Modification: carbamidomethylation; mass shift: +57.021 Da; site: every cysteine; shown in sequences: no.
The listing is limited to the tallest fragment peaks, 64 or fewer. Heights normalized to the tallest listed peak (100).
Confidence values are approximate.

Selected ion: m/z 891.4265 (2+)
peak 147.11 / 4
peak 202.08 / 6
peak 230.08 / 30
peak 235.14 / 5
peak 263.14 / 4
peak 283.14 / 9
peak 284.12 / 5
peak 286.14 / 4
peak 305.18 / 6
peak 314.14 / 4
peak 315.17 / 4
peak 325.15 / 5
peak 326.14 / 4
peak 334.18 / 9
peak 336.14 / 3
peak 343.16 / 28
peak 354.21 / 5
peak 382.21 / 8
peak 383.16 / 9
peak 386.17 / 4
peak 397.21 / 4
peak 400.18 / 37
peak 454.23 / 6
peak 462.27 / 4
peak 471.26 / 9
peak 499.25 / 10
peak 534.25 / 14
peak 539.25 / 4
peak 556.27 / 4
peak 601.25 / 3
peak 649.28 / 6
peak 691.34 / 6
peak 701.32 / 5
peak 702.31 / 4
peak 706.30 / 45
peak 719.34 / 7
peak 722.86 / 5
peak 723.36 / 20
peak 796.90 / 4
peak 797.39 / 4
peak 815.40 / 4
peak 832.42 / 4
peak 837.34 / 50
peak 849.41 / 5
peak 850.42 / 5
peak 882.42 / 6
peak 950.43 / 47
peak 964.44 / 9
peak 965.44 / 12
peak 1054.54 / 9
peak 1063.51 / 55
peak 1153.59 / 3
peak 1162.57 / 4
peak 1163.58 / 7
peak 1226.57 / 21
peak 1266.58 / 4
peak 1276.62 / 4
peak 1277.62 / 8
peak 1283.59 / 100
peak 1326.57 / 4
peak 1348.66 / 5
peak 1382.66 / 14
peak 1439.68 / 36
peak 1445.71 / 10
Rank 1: NDLGVGYLLMGDNDSAK (firm, 99%)
PTMs: none
Chemical formula: C75H120N20O28S
Matched intensity: 76%
Cleavages seen: 13 of 16
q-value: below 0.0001
Neutral mass: 1780.838 Da
Residues whose order the peaks leave open: N1-D2, N13-D14, S15-A16
Explained peaks:
147.11	y1
202.08	a2
230.08	b2
286.14	int(DLG)
305.18	y3
315.17	a3
325.15	b3-H2O
326.14	b3-NH3
334.18	int(GYL)
343.16	b3
383.16	b4-NH3
400.18	b4
471.26	a5
499.25	b5
534.25	y5
539.25	b6-NH3
556.27	b6
649.28	y6
701.32	b7-H2O
702.31	b7-NH3
706.30	y7
719.34	b7
815.40	b8-NH3
832.42	b8
837.34	y8
882.42	precursor-H2O²⁺
950.43	y9
1063.51	y10
1226.57	y11
1266.58	y12-NH3
1283.59	y12
1382.66	y13
1439.68	y14
Apparently also in the isolation window: MGFPANVVDSAAENMVK [z=2] - b3 336.14, y6 691.34, y8 849.41, y9 964.44, y11 1162.57, y12 1276.62

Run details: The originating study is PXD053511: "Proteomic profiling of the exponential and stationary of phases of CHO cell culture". The sample analysed here came from Cricetulus griseus. Experimental condition: strain: CHO-K1GS (non-antibody producing); material: cell pellet; medium: CD FortiCHO with 4 mM L-glutamine; treatment: cycloheximide before harvest; dose: 100 µg/ml for 5 min; time: 96 h (exponential phase). The proteins had been digested by trypsin. Peptides were fragmented with HCD and the spectra were recorded on Orbitrap Eclipse.